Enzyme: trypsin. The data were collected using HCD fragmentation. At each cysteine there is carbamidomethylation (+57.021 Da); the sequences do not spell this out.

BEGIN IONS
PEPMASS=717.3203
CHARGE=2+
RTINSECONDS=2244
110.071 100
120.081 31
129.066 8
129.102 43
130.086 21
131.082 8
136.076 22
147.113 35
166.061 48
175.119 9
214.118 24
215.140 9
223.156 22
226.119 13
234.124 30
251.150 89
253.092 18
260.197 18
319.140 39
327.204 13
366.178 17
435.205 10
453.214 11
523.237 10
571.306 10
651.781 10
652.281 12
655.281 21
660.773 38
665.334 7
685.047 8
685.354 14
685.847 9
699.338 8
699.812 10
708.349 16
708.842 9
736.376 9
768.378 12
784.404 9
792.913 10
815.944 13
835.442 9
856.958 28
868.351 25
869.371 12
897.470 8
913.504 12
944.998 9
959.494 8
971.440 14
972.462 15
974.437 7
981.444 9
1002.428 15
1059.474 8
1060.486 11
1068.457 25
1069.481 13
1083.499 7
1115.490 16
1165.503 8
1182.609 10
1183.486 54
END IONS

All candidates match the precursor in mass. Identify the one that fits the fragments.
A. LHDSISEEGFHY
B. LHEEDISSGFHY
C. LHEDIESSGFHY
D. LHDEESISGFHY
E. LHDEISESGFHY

Choice A (LHDSISEEGFHY).

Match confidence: 0.99
Annotated peaks: H immonium at 110.071, F immonium at 120.081, Y immonium at 136.076, a2+ at 223.156, b2+ at 251.150, int HD at 253.092, y2+ at 319.140, b3+ at 366.178, b4-H2O+ at 435.205, b4+ at 453.214, y4+ at 523.237, y11-H2O++ at 651.781, y5+ at 652.281, y11++ at 660.773, y7+ at 868.351, y8+ at 981.444, y9+ at 1068.457, b10+ at 1115.490, y10+ at 1183.486